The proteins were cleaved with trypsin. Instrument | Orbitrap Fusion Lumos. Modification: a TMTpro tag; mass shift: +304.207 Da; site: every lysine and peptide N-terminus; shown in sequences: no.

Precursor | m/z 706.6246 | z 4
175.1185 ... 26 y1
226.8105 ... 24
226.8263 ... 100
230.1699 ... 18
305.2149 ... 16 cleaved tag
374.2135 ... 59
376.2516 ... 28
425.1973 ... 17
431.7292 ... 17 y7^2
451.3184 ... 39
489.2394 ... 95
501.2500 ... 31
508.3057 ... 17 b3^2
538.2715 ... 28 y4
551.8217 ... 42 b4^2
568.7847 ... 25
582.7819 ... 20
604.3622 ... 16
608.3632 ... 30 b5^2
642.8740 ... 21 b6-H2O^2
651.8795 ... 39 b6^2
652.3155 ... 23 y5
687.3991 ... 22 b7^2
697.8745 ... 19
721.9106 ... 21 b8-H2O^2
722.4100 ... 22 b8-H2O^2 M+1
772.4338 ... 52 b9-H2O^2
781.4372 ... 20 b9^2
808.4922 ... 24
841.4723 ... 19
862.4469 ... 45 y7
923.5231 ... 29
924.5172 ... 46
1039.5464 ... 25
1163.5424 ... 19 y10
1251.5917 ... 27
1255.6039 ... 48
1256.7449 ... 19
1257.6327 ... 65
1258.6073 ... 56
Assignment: DKYSISASTVGDEPLNPEHR
Confidence: 0.99
Other candidates: none in contention
Molecular formula: C110[13C]14H197N29[15N]4O41; Calculated mass: 2822.4696 Da; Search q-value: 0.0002; Observed mass: 2822.469 Da